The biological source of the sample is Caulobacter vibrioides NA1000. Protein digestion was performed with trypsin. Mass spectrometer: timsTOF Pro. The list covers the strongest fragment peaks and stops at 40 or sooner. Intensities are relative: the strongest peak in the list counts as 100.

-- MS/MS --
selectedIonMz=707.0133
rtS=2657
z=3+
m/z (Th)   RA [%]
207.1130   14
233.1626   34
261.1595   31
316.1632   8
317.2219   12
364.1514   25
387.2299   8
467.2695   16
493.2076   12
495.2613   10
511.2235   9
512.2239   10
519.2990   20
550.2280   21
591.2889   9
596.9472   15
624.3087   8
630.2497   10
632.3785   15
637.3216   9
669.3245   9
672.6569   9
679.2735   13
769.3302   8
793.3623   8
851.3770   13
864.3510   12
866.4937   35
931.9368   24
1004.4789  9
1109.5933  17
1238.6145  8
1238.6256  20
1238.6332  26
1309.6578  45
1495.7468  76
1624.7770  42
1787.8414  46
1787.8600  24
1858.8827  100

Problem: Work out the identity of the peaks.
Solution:
317.2219 → y(3)+
519.2990 → y(5)+
632.3785 → y(6)+
866.4937 → y(8)+
1109.5933 → y(11)+
1238.6145 → y(12)+
1309.6578 → y(13)+
1495.7468 → y(14)+
1624.7770 → y(15)+
1787.8414 → y(16)+
1858.8827 → y(17)+
669.3245 → y(18)+++
261.1595 → b(2)+
495.2613 → b(4)+
624.3087 → b(5)+
233.1626 → a(2)+
467.2695 → a(4)+
364.1514 → int AYE
511.2235 → int FAYE
550.2280 → int AYEW

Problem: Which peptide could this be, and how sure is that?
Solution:
  LFAYEWAEGGEPHIMAVAK: secure, 99%